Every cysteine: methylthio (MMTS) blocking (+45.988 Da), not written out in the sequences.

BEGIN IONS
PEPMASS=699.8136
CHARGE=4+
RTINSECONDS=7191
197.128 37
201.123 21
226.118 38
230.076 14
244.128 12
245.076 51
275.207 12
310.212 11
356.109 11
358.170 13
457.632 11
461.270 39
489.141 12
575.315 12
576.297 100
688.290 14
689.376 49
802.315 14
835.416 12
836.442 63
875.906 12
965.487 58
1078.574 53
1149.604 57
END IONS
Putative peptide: DKNTNDNDEDEEDIALEFIN(+0.98)GEKK [high, 99%]
Mods: deamidation on N20
Molecular formula: C115H178N30O51
Calculated mass: 2795.2257 Da
Error: -0.2 ppm
Intensity explained: 84%
Backbone bonds with an ion: 12 of 23
Protein match: NET1-associated nuclear protein 1 (NAN1, Q02931)
Species: Saccharomyces cerevisiae
Order taken from the database: D1-K2, T4-D6, N7-E9, D10-I14, G21-E22
Explained peaks: 226.118 b2-H2O | 230.076 ND internal | 244.128 b2 | 245.076 DE internal | 275.207 y2 | 358.170 b3 | 461.270 y4 | 489.141 DEDE internal | 575.315 y10++ | 576.297 y5 | 688.290 b6 | 689.376 y6 | 836.442 y7 | 875.906 y15++ | 965.487 y8 | 1078.574 y9 | 1149.604 y10

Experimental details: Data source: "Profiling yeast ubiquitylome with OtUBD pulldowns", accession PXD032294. The sample was taken from Saccharomyces cerevisiae. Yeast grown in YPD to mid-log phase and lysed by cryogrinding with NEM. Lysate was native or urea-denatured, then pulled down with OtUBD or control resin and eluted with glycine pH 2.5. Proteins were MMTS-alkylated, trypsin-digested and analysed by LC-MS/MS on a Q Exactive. Experimental condition: material: whole cell lysate, affinity pulldown eluate; medium: YPD; time: mid-exponential phase. For digestion, trypsin was used. Instrument for these spectra: Q Exactive.